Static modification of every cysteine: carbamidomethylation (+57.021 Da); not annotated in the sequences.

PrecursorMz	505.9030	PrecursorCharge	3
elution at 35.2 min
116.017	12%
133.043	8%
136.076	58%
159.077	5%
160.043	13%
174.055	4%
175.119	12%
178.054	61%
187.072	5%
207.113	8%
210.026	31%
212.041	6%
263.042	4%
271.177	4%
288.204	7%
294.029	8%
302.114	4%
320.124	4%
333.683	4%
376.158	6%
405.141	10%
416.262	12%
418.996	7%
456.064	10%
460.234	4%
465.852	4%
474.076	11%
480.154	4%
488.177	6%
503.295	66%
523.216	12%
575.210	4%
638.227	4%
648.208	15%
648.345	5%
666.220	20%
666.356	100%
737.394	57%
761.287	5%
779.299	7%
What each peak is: {"y1": 175.119, "y2": 288.204, "y3": 416.262, "y4": 503.295, "y5": 666.356, "y5^2": 333.683, "y6": 737.394, "b2": 187.072, "b3": 405.141, "b5": 666.220, "b6": 779.299, "y2-NH3": 271.177, "y5-H2O": 648.345, "b4-H2O": 488.177, "b5-H2O": 648.208, "b6-H2O": 761.287, "a2": 159.077, "a5": 638.227, "int(W[Dioxidation]T-H2O)": 302.114, "int(W[Dioxidation]T)": 320.124, "int(W[Dioxidation]TC)": 480.154, "imm(C(cam))": 133.043, "imm(Y)": 136.076}
Match: GEW[Dioxidation]TCIAYSQLR (strong)
Mods: dioxidation on W3
Cleavages seen: 9 of 11
Protein: Fibronectin (FN1, P02751)
Position in protein: 504-515
Protein's organism: Homo sapiens
Neutral mass: 1514.687 Da

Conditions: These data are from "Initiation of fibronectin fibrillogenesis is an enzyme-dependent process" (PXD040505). Sample species: Homo sapiens. Proteins were subjected to digestion with trypsin. Fragmentation: HCD.